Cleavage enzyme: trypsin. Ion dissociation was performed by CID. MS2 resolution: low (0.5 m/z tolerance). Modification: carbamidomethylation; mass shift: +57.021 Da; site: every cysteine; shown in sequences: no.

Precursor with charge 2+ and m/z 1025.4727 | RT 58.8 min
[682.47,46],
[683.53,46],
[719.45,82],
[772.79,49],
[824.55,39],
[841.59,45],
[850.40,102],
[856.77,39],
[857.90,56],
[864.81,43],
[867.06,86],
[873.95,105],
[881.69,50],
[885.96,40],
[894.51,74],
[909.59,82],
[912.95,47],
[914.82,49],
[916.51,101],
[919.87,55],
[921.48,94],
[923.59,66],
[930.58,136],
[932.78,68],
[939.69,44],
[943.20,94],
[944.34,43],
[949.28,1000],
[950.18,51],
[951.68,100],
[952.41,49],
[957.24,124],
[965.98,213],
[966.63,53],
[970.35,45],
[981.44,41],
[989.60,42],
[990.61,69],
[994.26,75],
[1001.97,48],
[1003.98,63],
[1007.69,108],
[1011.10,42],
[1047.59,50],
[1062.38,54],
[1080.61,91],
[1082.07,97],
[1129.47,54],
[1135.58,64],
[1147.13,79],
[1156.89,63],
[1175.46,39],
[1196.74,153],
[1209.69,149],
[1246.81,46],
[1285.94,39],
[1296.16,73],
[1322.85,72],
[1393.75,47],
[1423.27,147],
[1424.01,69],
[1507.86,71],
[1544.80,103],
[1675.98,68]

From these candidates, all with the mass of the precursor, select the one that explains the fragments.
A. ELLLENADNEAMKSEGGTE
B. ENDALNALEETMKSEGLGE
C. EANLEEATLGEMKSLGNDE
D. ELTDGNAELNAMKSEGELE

Candidate B: ENDALNALEETMKSEGLGE.

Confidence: near certain
Labelled peaks: y7+ (719.45); y8+ (850.40); y9+ (951.68); y10+ (1080.61); y11+ (1209.69); y12+ (1322.85); y13+ (1393.75); y14+ (1507.86); b8+ (841.59); b15+ (1675.98); b16++ (867.06); b8-NH3+ (824.55)